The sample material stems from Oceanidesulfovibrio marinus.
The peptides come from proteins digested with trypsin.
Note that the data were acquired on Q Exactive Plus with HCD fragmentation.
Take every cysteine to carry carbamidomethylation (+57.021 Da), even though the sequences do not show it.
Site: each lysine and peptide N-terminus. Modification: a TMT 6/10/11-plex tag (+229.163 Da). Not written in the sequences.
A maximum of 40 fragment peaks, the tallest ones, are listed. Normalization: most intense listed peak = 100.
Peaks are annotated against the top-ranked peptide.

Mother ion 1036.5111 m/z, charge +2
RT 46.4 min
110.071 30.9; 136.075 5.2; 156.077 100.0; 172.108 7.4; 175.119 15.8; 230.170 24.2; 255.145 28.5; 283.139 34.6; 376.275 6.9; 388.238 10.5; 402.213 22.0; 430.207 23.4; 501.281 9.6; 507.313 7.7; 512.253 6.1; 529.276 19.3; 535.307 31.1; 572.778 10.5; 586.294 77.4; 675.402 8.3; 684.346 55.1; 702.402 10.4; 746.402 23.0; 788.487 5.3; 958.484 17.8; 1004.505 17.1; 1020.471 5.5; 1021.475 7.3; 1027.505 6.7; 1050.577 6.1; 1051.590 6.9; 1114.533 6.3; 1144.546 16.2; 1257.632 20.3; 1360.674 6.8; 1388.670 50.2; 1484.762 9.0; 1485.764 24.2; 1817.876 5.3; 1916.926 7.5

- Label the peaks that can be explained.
  156.077	y1+
255.145	y2+
402.213	y3+
684.346	y6+
1114.533	y10+
388.238	b2+
535.307	b3+
746.402	b5+
958.484	b7+
1144.546	b9+
1257.632	b10+
1388.670	b11+
1817.876	b15+
1916.926	b16+
507.313	a3+
1360.674	a11+
1027.505	prec-H2O++
283.139	int. PGQ
430.207	int. PGQF
529.276	int. PGQFV
110.071	imm. H
230.170	intact tag

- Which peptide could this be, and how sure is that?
  GTFPNPDGELMPGQFVH (confidence 99%)

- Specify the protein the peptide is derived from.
  Efflux RND transporter periplasmic adaptor subunit (DQK91_11225, A0A6P1ZH94), residues 298 to 314; it is shared, with other genes numbering 1.

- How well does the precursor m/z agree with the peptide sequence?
  By calculation the m/z is 1036.5091, which means an error of +2.0 ppm.

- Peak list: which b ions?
  b2, b3, b5, b7, b9, b10, b11, b15 and b16.